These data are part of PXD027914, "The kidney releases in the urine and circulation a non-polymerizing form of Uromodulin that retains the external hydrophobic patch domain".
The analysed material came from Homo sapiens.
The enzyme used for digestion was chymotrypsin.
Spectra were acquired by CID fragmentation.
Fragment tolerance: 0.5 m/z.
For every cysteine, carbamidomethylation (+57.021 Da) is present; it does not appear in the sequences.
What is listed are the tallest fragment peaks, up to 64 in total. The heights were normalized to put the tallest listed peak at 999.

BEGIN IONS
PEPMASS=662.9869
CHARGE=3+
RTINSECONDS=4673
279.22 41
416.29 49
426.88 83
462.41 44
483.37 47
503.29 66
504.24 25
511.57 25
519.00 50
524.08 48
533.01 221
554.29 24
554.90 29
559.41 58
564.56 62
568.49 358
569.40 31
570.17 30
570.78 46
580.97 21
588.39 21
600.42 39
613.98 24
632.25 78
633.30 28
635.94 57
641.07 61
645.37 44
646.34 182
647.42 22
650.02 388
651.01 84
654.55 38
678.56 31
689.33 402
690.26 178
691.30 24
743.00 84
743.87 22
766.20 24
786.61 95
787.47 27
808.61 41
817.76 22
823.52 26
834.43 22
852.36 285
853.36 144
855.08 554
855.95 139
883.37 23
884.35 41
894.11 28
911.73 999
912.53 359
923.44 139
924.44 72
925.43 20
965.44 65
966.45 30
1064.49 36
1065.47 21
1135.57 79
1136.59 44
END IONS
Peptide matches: {"VTGKTAEYDVAYGESHLF": "99%"}
PTMs: none | Elemental formula: C90H131N21O30 | Theoretical neutral mass: 1985.9371 Da | Error: +0.9 ppm | Matched intensity: 72% | Cleavages seen: 10 of 17 | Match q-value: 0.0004 | Protein: Collagen alpha-1(VI) chain (COL6A1, P12109) | Position in protein: 987-1004 | Protein's organism: Homo sapiens | Observed mass: 1985.939 Da
Matched peaks: {"b17++": 911.73, "b16++": 855.08, "y6": 689.33, "b12++": 650.02, "b11++": 568.49, "y7": 852.36, "b10++": 533.01, "y6 iso1": 690.26, "y7 iso1": 853.36, "y8": 923.44, "b15++": 786.61, "b14++": 743.00, "y7++": 426.88, "b11": 1135.57, "y5": 632.25, "y8 iso1": 924.44, "y4": 503.29, "b9": 965.44, "y3": 416.29, "b9++": 483.37, "b11 iso1": 1136.59, "y2": 279.22, "b10": 1064.49, "b9 iso1": 966.45, "y16++": 894.11, "y5 iso1": 633.30, "y4 iso1": 504.24, "y7-H2O": 834.43, "b10 iso1": 1065.47}